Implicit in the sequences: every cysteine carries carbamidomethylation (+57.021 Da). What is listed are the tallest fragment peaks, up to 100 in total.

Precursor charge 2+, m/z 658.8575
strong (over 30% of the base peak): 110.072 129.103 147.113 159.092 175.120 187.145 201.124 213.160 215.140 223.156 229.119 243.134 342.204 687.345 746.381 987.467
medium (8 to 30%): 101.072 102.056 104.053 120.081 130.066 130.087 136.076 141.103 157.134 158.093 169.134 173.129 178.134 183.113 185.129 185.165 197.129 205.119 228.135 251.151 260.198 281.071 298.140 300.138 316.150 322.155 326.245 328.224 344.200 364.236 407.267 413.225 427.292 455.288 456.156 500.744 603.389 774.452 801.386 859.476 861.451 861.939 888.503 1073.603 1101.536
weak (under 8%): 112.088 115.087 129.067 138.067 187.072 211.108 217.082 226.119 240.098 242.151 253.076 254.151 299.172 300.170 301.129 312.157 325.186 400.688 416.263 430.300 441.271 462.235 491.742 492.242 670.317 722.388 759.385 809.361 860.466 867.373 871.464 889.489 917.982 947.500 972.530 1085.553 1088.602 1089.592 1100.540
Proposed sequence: VESLNGNPVFIK 90%
Elemental formula: C60H97N15O18 | Calculated mass: 1315.7136 Da | Matched intensity: 21% | Backbone bonds with an ion: 8 of 11 | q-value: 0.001 | Protein: Ferrochelatase (NCU08291, Q7SA94) | Location: 362-373 | Species: Neurospora crassa | Observed mass: 1315.700 Da | Order taken from the database: V1-E2, G6-N7, P8-V9
Assigned peaks: 147.113 -> y1; 260.198 -> y2; 407.267 -> y3; 603.389 -> y5; 774.452 -> y7; 888.503 -> y8; 1088.602 -> y10; 229.119 -> b2; 316.150 -> b3; 129.103 -> y1-H2O; 130.087 -> y1-NH3; 871.464 -> y8-NH3; 211.108 -> b2-H2O; 298.140 -> b3-H2O; 201.124 -> a2; 102.056 -> E immonium; 120.081 -> F immonium

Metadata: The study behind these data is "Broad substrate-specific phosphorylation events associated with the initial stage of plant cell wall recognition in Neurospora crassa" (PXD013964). The origin of the sample is Neurospora crassa. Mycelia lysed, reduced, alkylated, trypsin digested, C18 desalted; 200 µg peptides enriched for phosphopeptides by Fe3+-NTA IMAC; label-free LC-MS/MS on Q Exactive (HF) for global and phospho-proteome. Recorded for this sample: strain: FGSC 2489; genotype: wild type; medium: Vogel's salts, pre-grown on 2% sucrose; treatment: D-xylose; dose: 2 mM; time: 2 minute. Digestion protease: trypsin.